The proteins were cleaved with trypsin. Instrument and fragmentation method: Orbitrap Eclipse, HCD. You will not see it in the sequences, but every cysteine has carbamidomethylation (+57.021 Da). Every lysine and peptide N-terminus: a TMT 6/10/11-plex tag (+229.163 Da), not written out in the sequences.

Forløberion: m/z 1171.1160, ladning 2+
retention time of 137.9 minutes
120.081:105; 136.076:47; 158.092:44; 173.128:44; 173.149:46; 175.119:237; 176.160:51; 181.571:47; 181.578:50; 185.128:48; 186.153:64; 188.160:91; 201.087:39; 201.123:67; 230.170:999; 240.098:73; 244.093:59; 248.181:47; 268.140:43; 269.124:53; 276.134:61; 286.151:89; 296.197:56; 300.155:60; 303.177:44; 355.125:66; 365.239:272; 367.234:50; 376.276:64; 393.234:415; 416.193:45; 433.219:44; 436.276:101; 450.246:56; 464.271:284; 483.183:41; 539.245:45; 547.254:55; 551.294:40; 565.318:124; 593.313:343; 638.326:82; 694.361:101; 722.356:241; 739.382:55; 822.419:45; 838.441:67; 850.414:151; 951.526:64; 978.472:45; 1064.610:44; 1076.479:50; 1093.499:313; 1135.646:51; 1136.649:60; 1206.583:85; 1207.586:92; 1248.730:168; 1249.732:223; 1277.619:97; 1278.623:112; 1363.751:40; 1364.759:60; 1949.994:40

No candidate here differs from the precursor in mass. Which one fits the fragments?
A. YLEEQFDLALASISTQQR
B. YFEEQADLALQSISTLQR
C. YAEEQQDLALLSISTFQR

Candidate C, YAEEQQDLALLSISTFQR. Matched b and y ions per candidate: 3 for A, 3 for B and 20 for C.

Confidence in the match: 0.99
What each peak is: F immonium = 120.08, Y immonium = 136.08, y_1-17 = 158.09, LS-28 internal = 173.13, y_1 = 175.12, LA internal = 185.13, AE internal = 201.09, LS internal = 201.12, cleaved tag = 230.17, QD internal = 244.09, FQ internal = 276.13, y_2-17 = 286.15, DLA internal = 300.16, y_2 = 303.18, a_1 = 365.24, b_1 = 393.23, y_3-17 = 433.22, a_2 = 436.28, y_3 = 450.25, b_2 = 464.27, y_4 = 551.29, a_3 = 565.32, b_3 = 593.31, y_5 = 638.33, a_4 = 694.36, b_4 = 722.36, a_5 = 822.42, y_7 = 838.44, b_5 = 850.41, y_8 = 951.53, b_6 = 978.47, y_9 = 1064.61, b_7-17 = 1076.48, b_7 = 1093.50, y_10 = 1135.65, y_10+i = 1136.65, b_8 = 1206.58, b_8+i = 1207.59, y_11 = 1248.73, y_11+i = 1249.73, b_9 = 1277.62, b_9+i = 1278.62, y_12 = 1363.75, y_12+i = 1364.76